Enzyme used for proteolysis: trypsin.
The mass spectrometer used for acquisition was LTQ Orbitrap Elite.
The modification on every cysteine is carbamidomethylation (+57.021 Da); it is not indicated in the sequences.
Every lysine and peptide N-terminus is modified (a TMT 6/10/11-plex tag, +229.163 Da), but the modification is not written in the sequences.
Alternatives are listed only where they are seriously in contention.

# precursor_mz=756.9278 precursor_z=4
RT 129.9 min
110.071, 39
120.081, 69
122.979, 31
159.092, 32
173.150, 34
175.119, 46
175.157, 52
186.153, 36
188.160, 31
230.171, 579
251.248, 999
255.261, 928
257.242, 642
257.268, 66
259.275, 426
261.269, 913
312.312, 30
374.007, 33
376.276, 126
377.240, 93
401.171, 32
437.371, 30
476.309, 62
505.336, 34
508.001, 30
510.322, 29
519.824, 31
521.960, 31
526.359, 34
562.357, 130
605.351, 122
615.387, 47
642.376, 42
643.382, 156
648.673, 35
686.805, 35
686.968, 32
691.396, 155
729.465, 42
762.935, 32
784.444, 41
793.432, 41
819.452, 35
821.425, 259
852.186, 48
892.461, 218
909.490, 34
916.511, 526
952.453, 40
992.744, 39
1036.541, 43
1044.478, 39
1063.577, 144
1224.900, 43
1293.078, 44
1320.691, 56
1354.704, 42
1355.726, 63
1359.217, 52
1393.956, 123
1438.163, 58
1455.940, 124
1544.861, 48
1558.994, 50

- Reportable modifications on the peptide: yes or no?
  No modifications to list.

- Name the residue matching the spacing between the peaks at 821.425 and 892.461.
  Difference 71.036, in line with alanine (A) (residue mass 71.037).

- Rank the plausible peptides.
  FVESEAPEKEKFPQEWK, probability 99%

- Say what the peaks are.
  376.276 is y1+ +K, 562.357 is y2+ +W, 691.396 is y3+ +E, 819.452 is y4+ +Q, 916.511 is y5+ +P, 1063.577 is y6+ +F, 377.240 is b1+ +F, 476.309 is b2+ +V, 605.351 is b3+ +E, 821.425 is b5+ +SE, 892.461 is b6+ +A, 793.432 is a5+, 120.081 is imm F, 159.092 is imm W, 230.171 is whole tag